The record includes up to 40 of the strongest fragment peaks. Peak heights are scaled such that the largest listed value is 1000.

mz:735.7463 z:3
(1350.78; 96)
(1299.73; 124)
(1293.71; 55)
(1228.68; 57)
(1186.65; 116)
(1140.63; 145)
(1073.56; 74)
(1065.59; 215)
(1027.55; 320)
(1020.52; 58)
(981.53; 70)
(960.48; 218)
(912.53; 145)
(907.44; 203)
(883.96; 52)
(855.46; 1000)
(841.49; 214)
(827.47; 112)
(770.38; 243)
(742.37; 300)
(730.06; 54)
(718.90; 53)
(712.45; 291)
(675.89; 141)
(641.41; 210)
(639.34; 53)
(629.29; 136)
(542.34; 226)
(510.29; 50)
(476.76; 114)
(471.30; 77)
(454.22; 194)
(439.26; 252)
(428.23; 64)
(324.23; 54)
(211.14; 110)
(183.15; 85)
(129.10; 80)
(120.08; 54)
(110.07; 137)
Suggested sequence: REVEDLLPLLDAEAVAARPK
How sure: firm
Modified residues: none; Molecular formula: C97H165N27O31; Calculated monoisotopic mass: 2204.2165 Da; Error: +0.3 ppm; Explained intensity: 74%; Bonds covered: 13 of 19; Protein: Transcription termination/antitermination protein NusG (nusG, B2UQY7); Residues whose order the peaks leave open: R1-D5, A17-R18, P19-K20
Annotated peaks: y1-H2O 129.10; int(LP-CO) 183.15; int(LP) 211.14; int(LLP) 324.23; b7++ 428.23; int(DLLP) 439.26; y4 471.30; b8++ 476.76; int(PLLDA) 510.29; y5 542.34; b5 629.29; int(PLLDAE) 639.34; y6 641.41; y13++ 675.89; y7 712.45; b6 742.37; a7 827.47; y8 841.49; b7 855.46; y9 912.53; b18++ 981.53; y10 1027.55; b9 1065.59; y11 1140.63; b11 1293.71; y13 1350.78
Probably co-isolated: RLEEAFVDILIHGSGEPAPR [z=3] - y8 770.38; y9 907.44; b8 960.48; y10 1020.52; b9 1073.56; b10 1186.65; b11 1299.73

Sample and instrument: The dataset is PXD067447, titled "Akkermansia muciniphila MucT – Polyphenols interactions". This sample is of Akkermansia muciniphila ATCC BAA-835 origin. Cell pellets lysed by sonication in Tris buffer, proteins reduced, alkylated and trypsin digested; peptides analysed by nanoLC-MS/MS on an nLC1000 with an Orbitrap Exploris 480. Recorded for this sample: strain: MucT (ATCC BAA-835); material: cells; medium: basal medium; treatment: vehicle control; time: 12 h. Proteins were subjected to digestion with trypsin. Acquisition details: instrument Orbitrap Exploris 480, fragmentation HCD.